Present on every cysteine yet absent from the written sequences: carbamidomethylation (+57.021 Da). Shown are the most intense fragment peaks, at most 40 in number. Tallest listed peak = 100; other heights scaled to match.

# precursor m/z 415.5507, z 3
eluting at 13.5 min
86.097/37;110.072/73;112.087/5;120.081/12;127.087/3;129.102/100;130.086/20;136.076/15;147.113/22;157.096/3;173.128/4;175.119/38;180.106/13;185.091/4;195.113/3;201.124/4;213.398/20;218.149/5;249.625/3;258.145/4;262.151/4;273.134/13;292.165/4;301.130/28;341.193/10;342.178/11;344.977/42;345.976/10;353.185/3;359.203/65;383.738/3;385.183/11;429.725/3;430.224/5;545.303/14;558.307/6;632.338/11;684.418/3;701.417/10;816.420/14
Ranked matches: {"HYKPSSSVPSR": "99%"}
Error: -0.5 ppm | Share of listed intensity explained: 51% | Backbone bonds with an ion: 7 of 10 | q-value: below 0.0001 | Species: Dreissena polymorpha | Observed mass: 1243.630 Da | Order not shown by the fragments: H1-Y2, P4-S5, S7-V8
Marked peaks: {"175.119": "y1", "262.151": "y2", "359.203": "y3", "180.106": "y3++", "545.303": "y5", "632.338": "y6", "816.420": "y8", "301.130": "b2", "341.193": "y3-H2O", "342.178": "y3-NH3", "385.183": "b7-H2O++", "273.134": "a2", "157.096": "int PS-CO", "185.091": "int PS", "292.165": "int YK", "110.072": "H immonium", "112.087": "R-NH3 immonium", "136.076": "Y immonium"}

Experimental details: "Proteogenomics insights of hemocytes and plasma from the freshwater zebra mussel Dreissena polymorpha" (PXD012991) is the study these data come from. The sample was obtained from Dreissena polymorpha. The sample was digested using trypsin. Measured on Q Exactive.